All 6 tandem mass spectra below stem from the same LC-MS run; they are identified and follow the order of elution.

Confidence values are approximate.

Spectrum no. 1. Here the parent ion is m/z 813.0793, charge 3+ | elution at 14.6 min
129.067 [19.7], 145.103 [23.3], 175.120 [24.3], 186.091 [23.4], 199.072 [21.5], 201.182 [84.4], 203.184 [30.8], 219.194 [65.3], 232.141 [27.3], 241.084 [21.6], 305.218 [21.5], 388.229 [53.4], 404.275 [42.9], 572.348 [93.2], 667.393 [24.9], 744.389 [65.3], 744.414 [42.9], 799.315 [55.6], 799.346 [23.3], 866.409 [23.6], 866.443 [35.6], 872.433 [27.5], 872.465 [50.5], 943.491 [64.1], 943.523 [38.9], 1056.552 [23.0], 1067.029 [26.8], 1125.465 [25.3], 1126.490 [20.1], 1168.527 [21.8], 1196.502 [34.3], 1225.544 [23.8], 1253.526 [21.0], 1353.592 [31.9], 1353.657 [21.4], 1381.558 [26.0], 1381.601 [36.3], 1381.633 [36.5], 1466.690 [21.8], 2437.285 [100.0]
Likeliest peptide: [+304.2054]-VTMDDIK[+304.2054]DEDK[+304.2054]ES
Estimated probability: 90%
Modifications: an iTRAQ 8-plex tag on the N-terminus, an iTRAQ 8-plex tag on K7 and an iTRAQ 8-plex tag on K11
Source protein: 50S ribosomal protein (Ahy_A09g041542, A0A445BD27)
Organism: Arachis hypogaea
Order not fixed by the main ion series: T2-D5, I6-D10, K11-S13
Explained peaks:
129.067 [19.7] <?>, 145.103 [23.3] <?>, 175.120 [24.3] <?>, 186.091 [23.4] <?>, 199.072 [21.5] <?>, 201.182 [84.4] <?>, 203.184 [30.8] <?>, 219.194 [65.3] <?>, 232.141 [27.3] <?>, 241.084 [21.6] <?>, 305.218 [21.5] <?>, 388.229 [53.4] <?>, 404.275 [42.9] <b1>, 572.348 [93.2] <?>, 667.393 [24.9] <y3>, 744.389 [65.3] <?>, 744.414 [42.9] <?>, 799.315 [55.6] <?>, 799.346 [23.3] <?>, 866.409 [23.6] <b5>, 866.443 [35.6] <?>, 872.433 [27.5] <?>, 872.465 [50.5] <?>, 943.491 [64.1] <?>, 943.523 [38.9] <?>, 1056.552 [23.0] <?>, 1067.029 [26.8] <?>, 1125.465 [25.3] <?>, 1126.490 [20.1] <?>, 1168.527 [21.8] <?>, 1196.502 [34.3] <?>, 1225.544 [23.8] <?>, 1253.526 [21.0] <?>, 1353.592 [31.9] <?>, 1353.657 [21.4] <?>, 1381.558 [26.0] <?>, 1381.601 [36.3] <?>, 1381.633 [36.5] <?>, 1466.690 [21.8] <?>, 2437.285 [100.0] <precursor>

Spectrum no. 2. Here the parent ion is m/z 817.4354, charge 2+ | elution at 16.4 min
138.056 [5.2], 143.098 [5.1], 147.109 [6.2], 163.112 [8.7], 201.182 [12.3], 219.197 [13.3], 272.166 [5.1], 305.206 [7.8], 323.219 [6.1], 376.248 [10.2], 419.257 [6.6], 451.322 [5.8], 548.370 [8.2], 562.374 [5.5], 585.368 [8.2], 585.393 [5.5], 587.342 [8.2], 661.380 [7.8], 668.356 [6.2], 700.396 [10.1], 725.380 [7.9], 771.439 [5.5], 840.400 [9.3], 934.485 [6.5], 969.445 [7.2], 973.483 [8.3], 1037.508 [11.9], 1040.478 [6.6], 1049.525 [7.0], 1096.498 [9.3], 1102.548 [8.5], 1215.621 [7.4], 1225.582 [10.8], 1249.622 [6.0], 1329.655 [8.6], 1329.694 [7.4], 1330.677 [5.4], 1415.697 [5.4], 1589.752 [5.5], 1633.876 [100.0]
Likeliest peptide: [+304.2054]-NIEAYQC[+57.0215]K[+304.2054]
Estimated probability: 90%
Modifications: an iTRAQ 8-plex tag on the N-terminus, carbamidomethylation on C7 and an iTRAQ 8-plex tag on K8
Source protein: Zinc finger PMZ-type domain-containing protein (Ahy_A04g018793, A0A445DEK5)
Organism: Arachis hypogaea
Order not fixed by the main ion series: A4-C7
Explained peaks:
138.056 [5.2] <?>, 143.098 [5.1] <?>, 147.109 [6.2] <?>, 163.112 [8.7] <?>, 201.182 [12.3] <?>, 219.197 [13.3] <?>, 272.166 [5.1] <?>, 305.206 [7.8] <?>, 323.219 [6.1] <?>, 376.248 [10.2] <?>, 419.257 [6.6] <b1>, 451.322 [5.8] <y1>, 548.370 [8.2] <?>, 562.374 [5.5] <?>, 585.368 [8.2] <?>, 585.393 [5.5] <?>, 587.342 [8.2] <?>, 661.380 [7.8] <b3>, 668.356 [6.2] <?>, 700.396 [10.1] <?>, 725.380 [7.9] <?>, 771.439 [5.5] <?>, 840.400 [9.3] <?>, 934.485 [6.5] <?>, 969.445 [7.2] <?>, 973.483 [8.3] <?>, 1037.508 [11.9] <?>, 1040.478 [6.6] <?>, 1049.525 [7.0] <?>, 1096.498 [9.3] <?>, 1102.548 [8.5] <y6>, 1215.621 [7.4] <y7>, 1225.582 [10.8] <?>, 1249.622 [6.0] <?>, 1329.655 [8.6] <?>, 1329.694 [7.4] <?>, 1330.677 [5.4] <?>, 1415.697 [5.4] <?>, 1589.752 [5.5] <?>, 1633.876 [100.0] <precursor>

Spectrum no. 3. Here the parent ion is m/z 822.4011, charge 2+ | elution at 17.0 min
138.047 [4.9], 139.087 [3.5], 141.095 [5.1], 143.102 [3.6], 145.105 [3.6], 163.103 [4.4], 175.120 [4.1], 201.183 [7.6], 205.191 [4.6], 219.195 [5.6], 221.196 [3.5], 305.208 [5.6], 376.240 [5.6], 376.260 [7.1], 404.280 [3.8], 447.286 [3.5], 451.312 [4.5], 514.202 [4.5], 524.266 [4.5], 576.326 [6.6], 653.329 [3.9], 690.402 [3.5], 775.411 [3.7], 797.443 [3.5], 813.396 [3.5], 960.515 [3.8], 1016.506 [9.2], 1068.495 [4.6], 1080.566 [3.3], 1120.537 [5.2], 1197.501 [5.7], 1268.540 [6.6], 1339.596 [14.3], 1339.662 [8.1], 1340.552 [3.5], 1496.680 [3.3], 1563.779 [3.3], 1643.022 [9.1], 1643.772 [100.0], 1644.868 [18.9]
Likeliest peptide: [+304.2054]-AAEQASEEWYR
Estimated probability: 99%
Modifications: an iTRAQ 8-plex tag on the N-terminus
Order not fixed by the main ion series: Q4-A5, S6-E8, W9-Y10
Explained peaks:
138.047 [4.9] <?>, 139.087 [3.5] <?>, 141.095 [5.1] <?>, 143.102 [3.6] <?>, 145.105 [3.6] <?>, 163.103 [4.4] <?>, 175.120 [4.1] <y1>, 201.183 [7.6] <?>, 205.191 [4.6] <?>, 219.195 [5.6] <?>, 221.196 [3.5] <?>, 305.208 [5.6] <?>, 376.240 [5.6] <?>, 376.260 [7.1] <?>, 404.280 [3.8] <?>, 447.286 [3.5] <b2>, 451.312 [4.5] <?>, 514.202 [4.5] <?>, 524.266 [4.5] <y3>, 576.326 [6.6] <b3>, 653.329 [3.9] <?>, 690.402 [3.5] <?>, 775.411 [3.7] <b5>, 797.443 [3.5] <?>, 813.396 [3.5] <precursor-H2O++>, 960.515 [3.8] <?>, 1016.506 [9.2] <?>, 1068.495 [4.6] <y8>, 1080.566 [3.3] <?>, 1120.537 [5.2] <b8>, 1197.501 [5.7] <y9>, 1268.540 [6.6] <y10>, 1339.596 [14.3] <?>, 1339.662 [8.1] <?>, 1340.552 [3.5] <?>, 1496.680 [3.3] <?>, 1563.779 [3.3] <?>, 1643.022 [9.1] <?>, 1643.772 [100.0] <?>, 1644.868 [18.9] <?>

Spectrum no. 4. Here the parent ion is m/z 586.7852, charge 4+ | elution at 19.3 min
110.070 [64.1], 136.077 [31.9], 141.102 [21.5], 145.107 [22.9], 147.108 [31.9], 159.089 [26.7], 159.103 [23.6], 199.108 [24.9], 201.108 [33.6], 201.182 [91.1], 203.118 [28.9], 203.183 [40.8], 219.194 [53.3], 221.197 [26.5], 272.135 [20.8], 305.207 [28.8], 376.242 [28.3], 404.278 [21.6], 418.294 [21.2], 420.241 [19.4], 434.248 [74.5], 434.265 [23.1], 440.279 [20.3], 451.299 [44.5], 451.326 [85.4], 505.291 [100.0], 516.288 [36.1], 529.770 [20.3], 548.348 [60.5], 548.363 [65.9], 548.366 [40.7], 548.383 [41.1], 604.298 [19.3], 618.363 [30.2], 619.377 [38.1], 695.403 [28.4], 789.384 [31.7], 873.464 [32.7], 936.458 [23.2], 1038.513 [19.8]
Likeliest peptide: [+304.2054]-EALNSALDEEM[+15.9949]SADPK[+304.2054]
Estimated probability: 90%
Modifications: an iTRAQ 8-plex tag on the N-terminus, oxidation on M11 and an iTRAQ 8-plex tag on K16
Order not fixed by the main ion series: L3-D14
Explained peaks:
110.070 [64.1] <?>, 136.077 [31.9] <?>, 141.102 [21.5] <?>, 145.107 [22.9] <?>, 147.108 [31.9] <?>, 159.089 [26.7] <?>, 159.103 [23.6] <?>, 199.108 [24.9] <?>, 201.108 [33.6] <?>, 201.182 [91.1] <?>, 203.118 [28.9] <?>, 203.183 [40.8] <?>, 219.194 [53.3] <?>, 221.197 [26.5] <?>, 272.135 [20.8] <?>, 305.207 [28.8] <?>, 376.242 [28.3] <?>, 404.278 [21.6] <?>, 418.294 [21.2] <?>, 420.241 [19.4] <?>, 434.248 [74.5] <b1>, 434.265 [23.1] <?>, 440.279 [20.3] <?>, 451.299 [44.5] <?>, 451.326 [85.4] <y1>, 505.291 [100.0] <b2>, 516.288 [36.1] <?>, 529.770 [20.3] <?>, 548.348 [60.5] <?>, 548.363 [65.9] <?>, 548.366 [40.7] <y2>, 548.383 [41.1] <?>, 604.298 [19.3] <?>, 618.363 [30.2] <?>, 619.377 [38.1] <?>, 695.403 [28.4] <?>, 789.384 [31.7] <?>, 873.464 [32.7] <b6-NH3>, 936.458 [23.2] <?>, 1038.513 [19.8] <?>

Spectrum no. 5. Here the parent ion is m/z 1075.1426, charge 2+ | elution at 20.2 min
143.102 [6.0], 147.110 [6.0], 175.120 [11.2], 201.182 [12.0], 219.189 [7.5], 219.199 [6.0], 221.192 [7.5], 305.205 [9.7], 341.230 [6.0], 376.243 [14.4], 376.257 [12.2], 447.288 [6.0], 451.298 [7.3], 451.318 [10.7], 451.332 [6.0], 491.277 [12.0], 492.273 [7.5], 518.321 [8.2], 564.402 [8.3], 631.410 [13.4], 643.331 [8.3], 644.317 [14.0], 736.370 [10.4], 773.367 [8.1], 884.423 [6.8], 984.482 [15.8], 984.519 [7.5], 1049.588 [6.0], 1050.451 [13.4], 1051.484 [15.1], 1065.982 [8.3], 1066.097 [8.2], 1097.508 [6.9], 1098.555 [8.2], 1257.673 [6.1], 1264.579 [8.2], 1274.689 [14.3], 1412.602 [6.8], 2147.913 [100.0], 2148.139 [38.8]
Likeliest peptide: [+304.2054]-AAAIGANNQAAQSILK[+304.2054]
Estimated probability: 90%
Modifications: an iTRAQ 8-plex tag on the N-terminus and an iTRAQ 8-plex tag on K16
Source protein: Proteasome subunit alpha type (Ahy_B04g071125, A0A444ZK37)
Organism: Arachis hypogaea
Order not fixed by the main ion series: G5-A11, Q12-I14
Explained peaks:
143.102 [6.0] <?>, 147.110 [6.0] <?>, 175.120 [11.2] <?>, 201.182 [12.0] <?>, 219.189 [7.5] <?>, 219.199 [6.0] <?>, 221.192 [7.5] <?>, 305.205 [9.7] <?>, 341.230 [6.0] <?>, 376.243 [14.4] <b1>, 376.257 [12.2] <?>, 447.288 [6.0] <b2>, 451.298 [7.3] <?>, 451.318 [10.7] <y1>, 451.332 [6.0] <?>, 491.277 [12.0] <?>, 492.273 [7.5] <?>, 518.321 [8.2] <b3>, 564.402 [8.3] <y2>, 631.410 [13.4] <b4>, 643.331 [8.3] <?>, 644.317 [14.0] <?>, 736.370 [10.4] <?>, 773.367 [8.1] <?>, 884.423 [6.8] <?>, 984.482 [15.8] <?>, 984.519 [7.5] <?>, 1049.588 [6.0] <?>, 1050.451 [13.4] <?>, 1051.484 [15.1] <?>, 1065.982 [8.3] <?>, 1066.097 [8.2] <?>, 1097.508 [6.9] <?>, 1098.555 [8.2] <?>, 1257.673 [6.1] <b11>, 1264.579 [8.2] <?>, 1274.689 [14.3] <?>, 1412.602 [6.8] <?>, 2147.913 [100.0] <?>, 2148.139 [38.8] <?>

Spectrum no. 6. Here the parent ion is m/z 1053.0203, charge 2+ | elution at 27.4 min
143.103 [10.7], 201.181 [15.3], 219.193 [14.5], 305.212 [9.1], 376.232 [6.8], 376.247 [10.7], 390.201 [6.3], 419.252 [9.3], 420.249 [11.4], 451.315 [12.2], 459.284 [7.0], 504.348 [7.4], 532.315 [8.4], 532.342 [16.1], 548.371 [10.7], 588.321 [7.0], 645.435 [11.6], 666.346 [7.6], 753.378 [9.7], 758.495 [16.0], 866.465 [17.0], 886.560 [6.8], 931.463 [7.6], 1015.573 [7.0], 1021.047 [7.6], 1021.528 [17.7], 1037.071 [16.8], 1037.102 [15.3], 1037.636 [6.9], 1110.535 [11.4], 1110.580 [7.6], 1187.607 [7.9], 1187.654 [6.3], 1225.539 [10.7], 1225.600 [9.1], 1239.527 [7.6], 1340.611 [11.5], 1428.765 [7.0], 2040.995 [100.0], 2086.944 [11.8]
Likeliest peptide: [+304.2054]-AM[+15.9949]ELDDEDISYLTNR
Estimated probability: 90%
Modifications: an iTRAQ 8-plex tag on the N-terminus and oxidation on M2
Order not fixed by the main ion series: M2-L4, E7-D8, Y11-L12, T13-R15
Explained peaks:
143.103 [10.7] <?>, 201.181 [15.3] <?>, 219.193 [14.5] <?>, 305.212 [9.1] <cleaved tag>, 376.232 [6.8] <?>, 376.247 [10.7] <b1>, 390.201 [6.3] <y3>, 419.252 [9.3] <?>, 420.249 [11.4] <?>, 451.315 [12.2] <?>, 459.284 [7.0] <b2-CH4SO>, 504.348 [7.4] <?>, 532.315 [8.4] <?>, 532.342 [16.1] <?>, 548.371 [10.7] <?>, 588.321 [7.0] <?>, 645.435 [11.6] <?>, 666.346 [7.6] <y5>, 753.378 [9.7] <y6>, 758.495 [16.0] <?>, 866.465 [17.0] <y7>, 886.560 [6.8] <?>, 931.463 [7.6] <b6-CH4SO>, 1015.573 [7.0] <?>, 1021.047 [7.6] <?>, 1021.528 [17.7] <?>, 1037.071 [16.8] <?>, 1037.102 [15.3] <?>, 1037.636 [6.9] <?>, 1110.535 [11.4] <y9>, 1110.580 [7.6] <?>, 1187.607 [7.9] <?>, 1187.654 [6.3] <?>, 1225.539 [10.7] <y10>, 1225.600 [9.1] <?>, 1239.527 [7.6] <b8>, 1340.611 [11.5] <y11>, 1428.765 [7.0] <?>, 2040.995 [100.0] <?>, 2086.944 [11.8] <?>

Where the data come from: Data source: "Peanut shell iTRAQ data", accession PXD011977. Derived from Arachis hypogaea. Sample details: run type: fraction series; material: shell; extract: high-pH reversed-phase peptide fraction; itraq channels: mixed treatment conditions. Digestion enzyme: trypsin. Source instrument: TripleTOF 5600.